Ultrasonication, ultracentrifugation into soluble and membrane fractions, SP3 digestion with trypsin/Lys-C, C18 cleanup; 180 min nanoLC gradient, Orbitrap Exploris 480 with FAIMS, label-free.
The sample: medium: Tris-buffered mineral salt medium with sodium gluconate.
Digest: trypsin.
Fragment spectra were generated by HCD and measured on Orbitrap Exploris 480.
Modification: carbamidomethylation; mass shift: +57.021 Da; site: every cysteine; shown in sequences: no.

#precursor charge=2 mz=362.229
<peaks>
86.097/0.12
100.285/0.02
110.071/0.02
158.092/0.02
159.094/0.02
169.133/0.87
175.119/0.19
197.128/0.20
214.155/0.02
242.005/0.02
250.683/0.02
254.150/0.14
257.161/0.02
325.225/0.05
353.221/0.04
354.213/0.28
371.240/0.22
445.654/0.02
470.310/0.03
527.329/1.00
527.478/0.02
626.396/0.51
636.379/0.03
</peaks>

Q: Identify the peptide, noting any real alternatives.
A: PVGVPVR
Confidence: confident

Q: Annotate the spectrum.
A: 175.119 is y1; 371.240 is y3; 470.310 is y4; 527.329 is y5; 626.396 is y6; 197.128 is b2; 254.150 is b3; 353.221 is b4; 158.092 is y1-NH3; 257.161 is y2-NH3; 354.213 is y3-NH3; 169.133 is a2; 325.225 is a4

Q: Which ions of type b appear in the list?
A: b2, b3 and b4.

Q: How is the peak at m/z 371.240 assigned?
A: m/z 371.240 is identified as y3, representing the last 3 residues (PVR), charge 1+.